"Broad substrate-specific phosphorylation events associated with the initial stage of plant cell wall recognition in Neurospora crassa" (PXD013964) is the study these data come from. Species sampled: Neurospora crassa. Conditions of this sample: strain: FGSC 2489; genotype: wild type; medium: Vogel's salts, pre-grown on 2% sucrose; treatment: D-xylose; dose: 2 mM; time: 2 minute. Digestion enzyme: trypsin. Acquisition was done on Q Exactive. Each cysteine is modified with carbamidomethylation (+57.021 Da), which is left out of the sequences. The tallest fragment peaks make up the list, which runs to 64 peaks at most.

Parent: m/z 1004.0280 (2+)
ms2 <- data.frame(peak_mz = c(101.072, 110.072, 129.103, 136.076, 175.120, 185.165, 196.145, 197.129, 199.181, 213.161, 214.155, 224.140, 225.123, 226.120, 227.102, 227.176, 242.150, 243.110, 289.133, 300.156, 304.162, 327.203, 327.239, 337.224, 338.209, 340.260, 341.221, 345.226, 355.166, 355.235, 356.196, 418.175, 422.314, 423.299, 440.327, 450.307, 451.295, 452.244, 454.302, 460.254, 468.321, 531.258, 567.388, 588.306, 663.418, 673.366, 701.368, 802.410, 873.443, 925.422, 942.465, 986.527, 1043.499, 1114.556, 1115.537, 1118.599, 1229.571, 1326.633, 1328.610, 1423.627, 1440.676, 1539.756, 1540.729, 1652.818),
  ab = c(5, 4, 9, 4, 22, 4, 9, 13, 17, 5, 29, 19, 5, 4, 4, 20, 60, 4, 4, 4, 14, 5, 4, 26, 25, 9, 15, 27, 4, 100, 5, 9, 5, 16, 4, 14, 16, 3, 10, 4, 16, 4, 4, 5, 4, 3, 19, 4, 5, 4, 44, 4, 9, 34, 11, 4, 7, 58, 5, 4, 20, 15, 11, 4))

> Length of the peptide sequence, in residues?
It contains 18 residues.

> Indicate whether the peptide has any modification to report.
Modifications to report: none.

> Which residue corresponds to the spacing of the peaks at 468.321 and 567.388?
The separation is 99.067, consistent with valine (V) at residue mass 99.068.

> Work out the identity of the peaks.
101.072 a1, 175.120 y1, 185.165 internal-IV-CO, 199.181 internal-LL-CO, 213.161 internal-IV, 214.155 a2, 224.140 b2-H2O, 225.123 b2-NH3, 226.120 internal-PQ, 227.176 internal-LL, 242.150 b2, 327.203 internal-IVN, 327.239 a3, 337.224 b3-H2O, 338.209 b3-NH3, 340.260 internal-LLI, 345.226 y3, 355.235 b3, 440.327 a4, 450.307 b4-H2O, 451.295 b4-NH3, 460.254 y4, 468.321 b4, 567.388 b5, 588.306 y5, 663.418 b6-H2O, 942.465 y8, 1043.499 y9, 1114.556 y10, 1229.571 y11, 1326.633 y12, 1423.627 y13-NH3, 1440.676 y13, 1539.756 y14, 1652.818 y15

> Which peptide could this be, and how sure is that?
QLLIVNPDATPQEQDAVR, firm, 99%

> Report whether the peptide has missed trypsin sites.
It has none.